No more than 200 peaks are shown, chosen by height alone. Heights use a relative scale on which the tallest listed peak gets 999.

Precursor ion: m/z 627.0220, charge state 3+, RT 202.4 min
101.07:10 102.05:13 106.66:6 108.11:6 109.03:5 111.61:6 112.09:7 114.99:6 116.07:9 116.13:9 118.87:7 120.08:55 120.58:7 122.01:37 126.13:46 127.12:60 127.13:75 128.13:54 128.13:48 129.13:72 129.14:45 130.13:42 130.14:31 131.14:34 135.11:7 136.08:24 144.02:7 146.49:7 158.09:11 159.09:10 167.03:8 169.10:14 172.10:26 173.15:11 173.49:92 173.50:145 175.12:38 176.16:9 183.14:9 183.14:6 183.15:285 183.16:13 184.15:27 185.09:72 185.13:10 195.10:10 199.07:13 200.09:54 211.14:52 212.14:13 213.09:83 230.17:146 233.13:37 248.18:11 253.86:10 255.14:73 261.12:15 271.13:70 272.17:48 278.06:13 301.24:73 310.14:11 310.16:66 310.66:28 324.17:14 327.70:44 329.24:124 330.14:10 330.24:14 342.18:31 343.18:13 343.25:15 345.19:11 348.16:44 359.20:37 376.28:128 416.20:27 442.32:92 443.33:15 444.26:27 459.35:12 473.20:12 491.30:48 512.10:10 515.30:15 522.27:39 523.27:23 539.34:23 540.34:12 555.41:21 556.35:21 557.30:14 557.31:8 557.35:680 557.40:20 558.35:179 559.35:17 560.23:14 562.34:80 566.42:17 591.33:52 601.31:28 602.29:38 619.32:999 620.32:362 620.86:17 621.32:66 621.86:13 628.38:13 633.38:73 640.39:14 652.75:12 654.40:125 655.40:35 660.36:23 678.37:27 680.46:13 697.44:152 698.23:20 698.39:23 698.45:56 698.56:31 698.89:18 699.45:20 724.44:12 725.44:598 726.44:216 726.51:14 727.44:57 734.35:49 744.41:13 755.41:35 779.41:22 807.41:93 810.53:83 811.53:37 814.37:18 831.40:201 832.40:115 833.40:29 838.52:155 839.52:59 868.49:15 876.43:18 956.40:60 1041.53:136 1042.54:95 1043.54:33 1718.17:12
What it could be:
* (+229.16)-VLDPAIPIPDPYSPR [0.99]
Mods: a TMT 6/10/11-plex tag on the N-terminus
Molecular formula: C85[13C]4H140N19[15N]O24
Monoisotopic mass: 1878.0454 Da
Matched intensity: 78%
Cleavages seen: 13 of 14
Observed mass: 1878.044 Da
Stretches of unproven order: P7-I8
What each peak is:
| m/z | ion |
|---|---|
| 619.32 | y5+ |
| 557.35 | b3+ |
| 725.44 | b5+ |
| 620.32 | y5+ isotope |
| 183.15 | IP-CO internal |
| 726.44 | b5+ isotope |
| 831.40 | y7+ |
| 558.35 | b3+ isotope |
| 838.52 | b6+ |
| 697.44 | a5+ |
| 230.17 | whole tag |
| 1041.53 | y9+ |
| 654.40 | b4+ |
| 329.24 | b1+ |
| 832.40 | y7+ isotope |
| 1042.54 | y9+ isotope |
| 442.32 | b2+ |
| 213.09 | DP internal |
| 810.53 | a6+ |
| 127.13 | reporter ion |
| 255.14 | y2-NH3+ |
| 301.24 | a1+ |
| 185.09 | SP internal |
| 129.13 | reporter ion |
| 310.16 | y5++ |
| 621.32 | y5+ 2nd isotope |
| 127.12 | reporter ion |
| 839.52 | b6+ isotope |
| 727.44 | b5+ 2nd isotope |
| 698.45 | a5+ isotope |
| 128.13 | reporter ion |
| 211.14 | IP internal |
| 734.35 | y6+ |
| 272.17 | y2+ |
| 128.13 | reporter ion |
| 126.13 | reporter ion |
| 129.14 | reporter ion |
| 348.16 | PYS internal |
| 130.13 | reporter ion |
| 522.27 | y4+ |
| 175.12 | y1+ |
| 602.29 | y5-NH3+ |
| 811.53 | a6+ isotope |
| 233.13 | PY-CO internal |
| 359.20 | y3+ |
| 655.40 | b4+ isotope |
| 131.14 | reporter ion |
| 1043.54 | y9+ 2nd isotope |
| 342.18 | y3-NH3+ |
| 130.14 | reporter ion |
| 833.40 | y7+ 2nd isotope |
| 310.66 | y5++ isotope |
| 601.31 | y5-H2O+ |
| 184.15 | IP-CO internal isotope |
| 416.20 | y7++ |
| 136.08 | immonium Y |
| 539.34 | b3-H2O+ |
| 523.27 | y4+ isotope |
| 699.45 | a5+ 2nd isotope |
| 814.37 | y7-NH3+ |
| 559.35 | b3+ 2nd isotope |
| 443.33 | b2+ isotope |
| 261.12 | PY internal |
| 330.24 | b1+ isotope |
| 169.10 | PA internal |
| 560.23 | PDPYS internal |
| 343.18 | y3-NH3+ isotope |
| 473.20 | PDPY internal |
| 540.34 | b3-H2O+ isotope |
| 158.09 | y1-NH3+ |
| 330.14 | PYS-H2O internal |
| 185.13 | AI internal |
| 112.09 | immonium R-NH3 |

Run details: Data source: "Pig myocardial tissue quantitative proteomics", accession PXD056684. organism=Sus scrofa domesticus. Digested with trypsin. MS2 spectra: HCD, acquired on Orbitrap Fusion.